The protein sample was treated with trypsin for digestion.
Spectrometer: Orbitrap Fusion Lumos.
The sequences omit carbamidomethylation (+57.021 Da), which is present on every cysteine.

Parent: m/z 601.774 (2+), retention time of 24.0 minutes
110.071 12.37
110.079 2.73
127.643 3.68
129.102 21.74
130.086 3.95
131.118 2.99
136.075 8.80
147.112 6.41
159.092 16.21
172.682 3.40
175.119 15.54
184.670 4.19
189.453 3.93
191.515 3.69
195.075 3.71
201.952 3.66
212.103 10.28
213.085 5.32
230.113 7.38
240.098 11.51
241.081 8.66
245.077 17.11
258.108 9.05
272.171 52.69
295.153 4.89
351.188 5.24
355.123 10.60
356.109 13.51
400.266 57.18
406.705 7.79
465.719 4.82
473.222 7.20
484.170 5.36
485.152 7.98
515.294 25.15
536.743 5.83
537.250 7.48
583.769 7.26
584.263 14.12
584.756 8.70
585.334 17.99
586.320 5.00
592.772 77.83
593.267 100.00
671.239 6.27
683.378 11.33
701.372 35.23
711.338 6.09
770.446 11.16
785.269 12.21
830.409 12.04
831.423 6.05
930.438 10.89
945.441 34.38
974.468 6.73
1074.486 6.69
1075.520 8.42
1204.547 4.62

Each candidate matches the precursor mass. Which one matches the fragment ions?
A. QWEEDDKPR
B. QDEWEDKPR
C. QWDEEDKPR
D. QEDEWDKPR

Answer: D (QEDEWDKPR).

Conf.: 0.99
Matched peaks: 175.119 y1, 272.171 y2, 400.266 y3, 515.294 y4, 701.372 y5, 351.188 y5^2, 830.409 y6, 945.441 y7, 473.222 y7^2, 1074.486 y8, 258.108 b2, 406.705 y6-H2O^2, 240.098 b2-H2O, 241.081 b2-NH3, 355.123 b3-H2O, 356.109 b3-NH3, 484.170 b4-H2O, 485.152 b4-NH3, 785.269 b6-H2O, 230.113 a2, 592.772 precursor-H2O^2, 593.267 precursor-NH3^2, 245.077 ED internal, 159.092 imm(W)